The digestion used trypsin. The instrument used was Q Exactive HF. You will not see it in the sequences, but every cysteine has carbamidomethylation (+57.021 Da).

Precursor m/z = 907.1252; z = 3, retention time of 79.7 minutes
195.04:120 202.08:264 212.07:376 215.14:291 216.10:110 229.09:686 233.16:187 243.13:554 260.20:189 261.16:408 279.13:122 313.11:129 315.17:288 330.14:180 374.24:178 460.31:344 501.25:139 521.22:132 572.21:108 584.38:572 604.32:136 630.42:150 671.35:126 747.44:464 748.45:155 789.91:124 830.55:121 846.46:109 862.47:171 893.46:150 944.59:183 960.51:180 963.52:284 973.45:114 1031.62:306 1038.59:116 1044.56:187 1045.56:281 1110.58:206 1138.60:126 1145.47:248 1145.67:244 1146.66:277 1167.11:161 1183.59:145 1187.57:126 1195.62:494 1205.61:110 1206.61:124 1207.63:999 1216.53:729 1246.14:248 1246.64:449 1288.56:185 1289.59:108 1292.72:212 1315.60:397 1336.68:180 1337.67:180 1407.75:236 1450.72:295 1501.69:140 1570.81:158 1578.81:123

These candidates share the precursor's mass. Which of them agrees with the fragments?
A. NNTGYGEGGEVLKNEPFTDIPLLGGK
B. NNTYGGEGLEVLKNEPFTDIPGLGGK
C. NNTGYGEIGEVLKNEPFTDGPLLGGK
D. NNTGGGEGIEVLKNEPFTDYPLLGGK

Best fit: D
The matched b and y ions number 8 for A, 6 for B, 8 for C and 22 for D.

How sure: very high, 99%
Peak assignments: y3 = 261.16 | y4 = 374.24 | y6 = 584.38 | y7 = 747.44 | y8 = 862.47 | y9 = 963.52 | y10 = 1110.58 | y11 = 1207.63 | y11^2 = 604.32 | y12 = 1336.68 | y13 = 1450.72 | y14 = 1578.81 | y14^2 = 789.91 | y15^2 = 846.46 | y17^2 = 960.51 | y19^2 = 1045.56 | y21^2 = 1138.60 | y22^2 = 1167.11 | y23^2 = 1195.62 | y24^2 = 1246.14 | b2 = 229.09 | b3 = 330.14 | b2-NH3 = 212.07 | b3-NH3 = 313.11 | IE-CO internal = 215.14 | NT internal = 216.10 | IE internal = 243.13 | y24^2 13C = 1246.64